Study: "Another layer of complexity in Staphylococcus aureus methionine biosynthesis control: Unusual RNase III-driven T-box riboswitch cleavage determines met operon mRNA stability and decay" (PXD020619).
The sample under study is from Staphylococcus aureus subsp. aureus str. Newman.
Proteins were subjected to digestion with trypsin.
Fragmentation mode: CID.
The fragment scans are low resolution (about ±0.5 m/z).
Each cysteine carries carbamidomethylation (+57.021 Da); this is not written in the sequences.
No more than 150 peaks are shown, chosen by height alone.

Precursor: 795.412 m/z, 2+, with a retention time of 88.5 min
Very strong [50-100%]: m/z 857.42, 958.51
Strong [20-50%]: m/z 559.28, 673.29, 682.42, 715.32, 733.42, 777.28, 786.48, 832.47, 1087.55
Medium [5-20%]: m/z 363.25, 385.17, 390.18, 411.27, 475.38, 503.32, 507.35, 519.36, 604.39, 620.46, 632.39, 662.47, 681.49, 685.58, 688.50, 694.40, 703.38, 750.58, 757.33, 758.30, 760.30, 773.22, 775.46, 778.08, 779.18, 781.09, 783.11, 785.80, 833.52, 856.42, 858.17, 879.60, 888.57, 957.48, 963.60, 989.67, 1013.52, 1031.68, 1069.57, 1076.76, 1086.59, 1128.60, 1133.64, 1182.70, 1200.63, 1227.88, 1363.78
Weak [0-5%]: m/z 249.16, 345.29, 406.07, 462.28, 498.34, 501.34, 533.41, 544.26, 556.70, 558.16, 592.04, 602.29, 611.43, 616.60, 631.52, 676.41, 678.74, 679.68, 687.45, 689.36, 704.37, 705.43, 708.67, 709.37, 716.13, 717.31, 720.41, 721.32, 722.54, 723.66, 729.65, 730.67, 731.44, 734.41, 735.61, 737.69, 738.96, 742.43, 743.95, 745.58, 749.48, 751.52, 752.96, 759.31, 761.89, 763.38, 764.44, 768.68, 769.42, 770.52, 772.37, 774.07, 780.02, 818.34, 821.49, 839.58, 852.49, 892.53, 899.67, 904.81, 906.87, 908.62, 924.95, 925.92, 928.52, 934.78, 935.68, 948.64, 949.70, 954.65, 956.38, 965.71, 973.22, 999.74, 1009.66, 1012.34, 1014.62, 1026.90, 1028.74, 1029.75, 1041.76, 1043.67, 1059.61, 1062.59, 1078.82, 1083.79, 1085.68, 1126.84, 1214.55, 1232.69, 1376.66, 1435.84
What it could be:
1) LIYIETPSNPCFK(+8.01) [99%]
PTMs: a heavy SILAC label on K13
Molecular formula: C67[13C]6H112N14[15N]2O21S
Monoisotopic mass: 1588.8051 Da
Intensity explained: 42%
Bonds covered: 9 of 12
Organism: Staphylococcus aureus
Precursor neutral mass: 1588.809 Da
Labelled peaks: [(390.18, "b3"), (462.28, "y3"), (475.38, "a4"), (503.32, "b4"), (559.28, "y4"), (604.39, "a5"), (632.39, "b5"), (673.29, "y5"), (682.42, "y11(2+)"), (733.42, "b6"), (734.41, "b6 13C"), (760.30, "y6"), (786.48, "parent-H2O(2+)"), (857.42, "y7"), (958.51, "y8"), (1013.52, "b9-H2O"), (1031.68, "b9"), (1069.57, "y9-H2O"), (1087.55, "y9"), (1128.60, "b10"), (1200.63, "y10"), (1363.78, "y11")]